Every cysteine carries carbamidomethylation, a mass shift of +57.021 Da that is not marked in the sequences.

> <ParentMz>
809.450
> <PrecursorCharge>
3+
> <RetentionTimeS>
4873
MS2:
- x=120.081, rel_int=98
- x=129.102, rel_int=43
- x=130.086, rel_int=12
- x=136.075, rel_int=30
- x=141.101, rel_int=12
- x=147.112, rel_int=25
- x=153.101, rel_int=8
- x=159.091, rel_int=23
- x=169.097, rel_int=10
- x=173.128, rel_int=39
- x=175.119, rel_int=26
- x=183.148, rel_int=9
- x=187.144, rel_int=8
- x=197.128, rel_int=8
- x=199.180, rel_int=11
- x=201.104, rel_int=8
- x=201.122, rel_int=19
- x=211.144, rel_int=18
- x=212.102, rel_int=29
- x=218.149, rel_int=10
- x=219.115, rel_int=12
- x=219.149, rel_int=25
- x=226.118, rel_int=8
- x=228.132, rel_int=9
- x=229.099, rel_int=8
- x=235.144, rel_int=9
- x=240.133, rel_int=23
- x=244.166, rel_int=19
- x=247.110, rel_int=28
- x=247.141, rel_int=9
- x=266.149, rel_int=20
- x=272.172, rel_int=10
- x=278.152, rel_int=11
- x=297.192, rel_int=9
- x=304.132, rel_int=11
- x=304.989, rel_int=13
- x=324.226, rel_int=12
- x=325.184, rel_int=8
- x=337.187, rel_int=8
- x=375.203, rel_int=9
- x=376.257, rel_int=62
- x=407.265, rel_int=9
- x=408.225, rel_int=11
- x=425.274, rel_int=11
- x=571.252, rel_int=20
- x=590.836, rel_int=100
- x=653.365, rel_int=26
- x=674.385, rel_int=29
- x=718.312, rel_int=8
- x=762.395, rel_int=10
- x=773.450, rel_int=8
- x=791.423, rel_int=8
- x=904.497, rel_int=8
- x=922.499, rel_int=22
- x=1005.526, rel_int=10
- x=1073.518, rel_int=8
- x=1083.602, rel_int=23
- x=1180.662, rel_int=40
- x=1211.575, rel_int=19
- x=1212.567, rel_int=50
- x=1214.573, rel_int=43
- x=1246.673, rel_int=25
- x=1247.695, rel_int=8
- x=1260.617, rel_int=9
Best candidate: PMPLLTPATPGGLPPAAAVAAAAATAK
Chance of being right: 0.90
Competing matches: none in contention
Modified residues: none
Bond coverage: 9 of 26
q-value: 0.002
Protein: Poly(U)-binding-splicing factor PUF60 (Puf60, Q3UEB3)
Position in protein: 311-337
Measured neutral mass: 2425.328 Da
Peptide ends: one end was not made by the enzyme
Residues whose order the peaks leave open: P1-M2, P3-T6, P7-T9, P10-L13, P15-A18, A20-T25
Assignments:
| m/z | ion |
|---|---|
| 590.836 | y14^2 |
| 129.102 | y1-H2O |
| 1180.662 | y14 |
| 674.385 | y8 |
| 212.102 | int. PGG |
| 653.365 | b6 |
| 1246.673 | b13 |
| 147.112 | y1 |
| 240.133 | int. PAA |
| 1083.602 | y13 |
| 922.499 | b9 |
| 266.149 | int. PPA |
| 201.122 | y2-NH3 |
| 324.226 | int. PLL |
| 130.086 | y1-NH3 |
| 425.274 | int. PLLT |
| 408.225 | int. PPAAA |
| 218.149 | y2 |
| 228.132 | int. GGL |
| 904.497 | b9-H2O |
| 201.104 | a2 |
| 337.187 | int. PPAA |
| 773.450 | y9 |
| 325.184 | int. PGGL |
| 229.099 | b2 |

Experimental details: Species: Mus musculus. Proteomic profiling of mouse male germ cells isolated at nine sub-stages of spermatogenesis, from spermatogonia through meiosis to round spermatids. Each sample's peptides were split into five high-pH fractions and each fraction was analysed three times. Sample conditions: material: male germ cells; fraction: fraction 5. Proteolytic enzyme: trypsin. Mass spectrometer: Q Exactive HF. Fragmentation method: HCD.